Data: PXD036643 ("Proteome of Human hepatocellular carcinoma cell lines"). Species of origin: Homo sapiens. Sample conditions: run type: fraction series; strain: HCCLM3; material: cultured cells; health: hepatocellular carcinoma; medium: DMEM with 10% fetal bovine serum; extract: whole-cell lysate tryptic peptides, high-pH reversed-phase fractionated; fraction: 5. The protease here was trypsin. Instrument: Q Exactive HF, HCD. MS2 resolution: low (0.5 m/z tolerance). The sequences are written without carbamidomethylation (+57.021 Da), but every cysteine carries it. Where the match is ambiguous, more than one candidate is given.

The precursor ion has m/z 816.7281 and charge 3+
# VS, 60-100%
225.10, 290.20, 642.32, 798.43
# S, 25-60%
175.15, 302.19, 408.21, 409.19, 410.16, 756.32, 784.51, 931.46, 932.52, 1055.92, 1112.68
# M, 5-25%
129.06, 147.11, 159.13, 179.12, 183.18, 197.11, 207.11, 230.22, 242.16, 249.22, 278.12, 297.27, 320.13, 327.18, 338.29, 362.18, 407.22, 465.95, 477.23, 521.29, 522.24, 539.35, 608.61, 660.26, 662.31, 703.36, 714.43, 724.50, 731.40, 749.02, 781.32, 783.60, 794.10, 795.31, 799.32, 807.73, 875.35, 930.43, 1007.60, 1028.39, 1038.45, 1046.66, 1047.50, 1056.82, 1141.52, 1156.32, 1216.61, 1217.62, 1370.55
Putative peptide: HSLPSGLGLSETQITSHGFDNTK with a sodium ion in place of a proton (+21.982 Da) (unlocalised), probability 90%
Protein: Arfaptin-1 (ARFIP1, P53367); Position in protein: 35-57; Observed mass: 2447.162 Da
Fragment assignments: y1-H2O 129.06, y1 147.11, a2 197.11, b2-H2O 207.11, b2 225.10, y2-H2O 230.22, b6^2+ 290.20, b3-H2O 320.13, b3 338.29, y3 362.18, a4 407.22, b5 522.24, y6 703.36, b8-H2O 731.40, y14^2+ 794.10, b10-H2O 931.46, b10-H2O isotope 932.52, y19^2+ 1007.60, y9 1028.39, y20^2+ 1055.92, y21^2+ 1112.68, y10 1141.52, y22^2+ 1156.32, y12 1370.55